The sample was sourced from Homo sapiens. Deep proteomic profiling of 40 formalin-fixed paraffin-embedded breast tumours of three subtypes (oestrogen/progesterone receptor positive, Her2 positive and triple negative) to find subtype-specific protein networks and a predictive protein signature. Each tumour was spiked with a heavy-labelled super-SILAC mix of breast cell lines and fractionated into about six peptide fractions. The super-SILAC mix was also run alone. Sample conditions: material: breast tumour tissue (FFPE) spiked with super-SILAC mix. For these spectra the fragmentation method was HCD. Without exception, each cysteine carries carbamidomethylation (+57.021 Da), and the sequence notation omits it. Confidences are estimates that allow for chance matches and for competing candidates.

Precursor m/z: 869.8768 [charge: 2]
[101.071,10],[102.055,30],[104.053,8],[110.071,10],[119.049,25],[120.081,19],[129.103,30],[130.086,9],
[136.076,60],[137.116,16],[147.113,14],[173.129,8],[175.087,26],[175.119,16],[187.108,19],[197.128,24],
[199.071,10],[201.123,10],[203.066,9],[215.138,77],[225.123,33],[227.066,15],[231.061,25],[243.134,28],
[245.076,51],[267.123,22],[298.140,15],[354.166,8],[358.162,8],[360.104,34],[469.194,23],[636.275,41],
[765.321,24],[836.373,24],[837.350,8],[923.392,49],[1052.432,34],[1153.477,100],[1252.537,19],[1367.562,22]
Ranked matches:
#1 ELEDVTESAESMNRE (0.99)
Theoretical neutral mass: 1737.7363 Da
Mass error: +1.6 ppm
Matched intensity: 60%
Organism: Homo sapiens
Stretches of unproven order: E1-L2, S11-E15
Assigned peaks: 102.055 a1 | 104.053 imm. M | 173.129 internal VT-CO | 201.123 internal VT | 215.138 a2 | 225.123 b2-H2O | 227.066 internal ED-H2O | 243.134 b2 | 245.076 internal ED | 354.166 b3-H2O | 358.162 internal LED | 469.194 b4-H2O | 636.275 y5 | 765.321 y6 | 836.373 y7 | 923.392 y8 | 1052.432 y9 | 1153.477 y10 | 1252.537 y11 | 1367.562 y12